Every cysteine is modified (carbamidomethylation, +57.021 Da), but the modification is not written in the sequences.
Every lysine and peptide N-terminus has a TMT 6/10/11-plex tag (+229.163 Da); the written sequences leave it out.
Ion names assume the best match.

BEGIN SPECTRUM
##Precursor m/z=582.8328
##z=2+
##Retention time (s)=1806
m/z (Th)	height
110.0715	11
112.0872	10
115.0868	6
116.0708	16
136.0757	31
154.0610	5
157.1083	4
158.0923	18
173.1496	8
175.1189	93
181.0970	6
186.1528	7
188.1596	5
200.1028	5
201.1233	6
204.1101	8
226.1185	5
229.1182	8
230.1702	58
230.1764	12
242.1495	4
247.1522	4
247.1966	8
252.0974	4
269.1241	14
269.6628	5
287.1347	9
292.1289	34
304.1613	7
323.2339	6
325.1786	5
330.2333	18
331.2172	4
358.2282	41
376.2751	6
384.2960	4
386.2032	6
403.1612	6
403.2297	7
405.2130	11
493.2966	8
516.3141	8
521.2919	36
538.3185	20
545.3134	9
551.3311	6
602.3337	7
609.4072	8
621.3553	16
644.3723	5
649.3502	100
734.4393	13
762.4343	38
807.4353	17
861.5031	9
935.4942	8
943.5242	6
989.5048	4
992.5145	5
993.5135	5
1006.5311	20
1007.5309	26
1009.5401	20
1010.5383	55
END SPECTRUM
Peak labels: 175.1189: y(1), 304.1613: y(2), 403.2297: y(3), 516.3141: y(4), 644.3723: y(5), 807.4353: y(6), 358.2282: b(1), 521.2919: b(2), 649.3502: b(3), 762.4343: b(4), 861.5031: b(5), 157.1083: y(1)-H2O, 158.0923: y(1)-NH3, 287.1347: y(2)-NH3, 386.2032: y(3)-NH3, 330.2333: a(1), 493.2966: a(2), 621.3553: a(3), 734.4393: a(4), 201.1233: internal-VE-CO, 229.1182: internal-VE, 242.1495: internal-QI, 292.1289: internal-YQ, 405.2130: internal-YQI, 112.0872: immonium R-NH3, 136.0757: immonium Y, 230.1702: intact tag
Candidate: QYQIVER (0.99)
Theoretical neutral mass: 1163.6502 Da
Precursor mass error: +0.8 ppm
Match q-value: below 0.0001
Precursor neutral mass: 1163.651 Da

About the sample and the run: The sample was sourced from Homo sapiens. The sample: run type: fraction series; material: cells; fraction: 2. Digestion protease: trypsin. Fragment spectra were generated by HCD and measured on Q Exactive HF.